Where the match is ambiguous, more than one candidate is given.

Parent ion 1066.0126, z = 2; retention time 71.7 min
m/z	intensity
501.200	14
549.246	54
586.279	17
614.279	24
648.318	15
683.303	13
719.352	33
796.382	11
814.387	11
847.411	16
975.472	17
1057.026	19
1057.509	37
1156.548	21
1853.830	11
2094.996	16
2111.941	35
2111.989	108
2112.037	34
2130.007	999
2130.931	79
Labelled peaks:
549.246,y(4)
1057.509,p-NH3++
719.352,y(6)
614.279,b(6)
1156.548,b(11)
975.472,y(8)
847.411,y(7)
648.318,y(5)
501.200,b(5)
683.303,b(7)-H2O
814.387,b(8)
796.382,b(8)-H2O
Ranked matches:
1) VNGDDISLNEVQQAVDMQR (high, 90%)
Formula: C86H143N27O34S; Mass error: +4.5 ppm; Matched intensity: 17%; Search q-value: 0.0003; Order not shown by the fragments: V1-D5, S7-L8, N9-V11, D16-R19

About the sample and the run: Digestion: trypsin. Spectrometer: timsTOF HT.